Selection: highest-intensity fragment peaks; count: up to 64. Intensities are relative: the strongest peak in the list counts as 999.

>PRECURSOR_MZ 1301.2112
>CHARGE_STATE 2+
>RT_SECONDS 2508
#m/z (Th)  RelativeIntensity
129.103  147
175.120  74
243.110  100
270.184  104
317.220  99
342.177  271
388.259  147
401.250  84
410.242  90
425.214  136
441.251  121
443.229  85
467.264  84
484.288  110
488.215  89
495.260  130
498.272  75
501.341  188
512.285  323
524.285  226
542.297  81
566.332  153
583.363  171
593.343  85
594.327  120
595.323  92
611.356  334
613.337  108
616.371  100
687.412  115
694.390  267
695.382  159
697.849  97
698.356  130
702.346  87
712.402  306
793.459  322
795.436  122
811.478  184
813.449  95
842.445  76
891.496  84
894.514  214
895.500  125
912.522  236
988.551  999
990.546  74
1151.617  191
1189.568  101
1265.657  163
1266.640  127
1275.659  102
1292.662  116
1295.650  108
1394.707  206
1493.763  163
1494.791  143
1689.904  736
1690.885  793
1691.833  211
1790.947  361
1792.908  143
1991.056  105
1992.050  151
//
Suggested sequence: GIVGGQVTVTPVVENYPGFADIAGIK (99%)
Modified residues: none | Theoretical neutral mass: 2600.3850 Da | Matched intensity: 69% | Bonds covered: 17 of 25 | Protein match: AhpF family protein/thioredoxin reductase (DVU_0283, Q72FD1) | Location: 386-411 | Measured neutral mass: 2600.408 Da | Order taken from the database: G1-V3, G4-Q6, P11-V12, G18-F19, G24-K26
Peaks accounted for: 317.22 -> y(3), 388.26 -> y(4), 501.34 -> y(5), 616.37 -> y(6), 687.41 -> y(7), 891.50 -> y(9), 988.55 -> y(10), 1151.62 -> y(11), 1265.66 -> y(12), 1394.71 -> y(13), 697.85 -> y(13)^2, 1493.76 -> y(14), 1689.90 -> y(16), 1790.95 -> y(17), 1991.06 -> y(19), 270.18 -> b(3), 512.29 -> b(6), 611.36 -> b(7), 712.40 -> b(8), 811.48 -> b(9), 912.52 -> b(10), 129.10 -> y(1)-H2O, 495.26 -> b(6)-NH3, 593.34 -> b(7)-H2O, 594.33 -> b(7)-NH3, 694.39 -> b(8)-H2O, 695.38 -> b(8)-NH3, 793.46 -> b(9)-H2O, 894.51 -> b(10)-H2O, 895.50 -> b(10)-NH3, 484.29 -> a(6), 583.36 -> a(7), 243.11 -> int. GGQ, 342.18 -> int. VGGQ, 488.22 -> int. PGFAD, 702.35 -> int. PVVENY, 698.36 -> y(13)^2 iso1, 1992.05 -> y(19) iso1

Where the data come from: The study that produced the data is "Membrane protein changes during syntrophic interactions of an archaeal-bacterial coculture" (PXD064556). Organisms in this study: Nitratidesulfovibrio vulgaris str. Hildenborough and Methanococcus maripaludis S2. Conditions of this sample: material: whole cells; medium: CCMA medium, anaerobic, 37 °C; time: stationary phase. Proteins were subjected to digestion with trypsin. The fragmentation method was HCD, and the measurements were made on Orbitrap Exploris 480.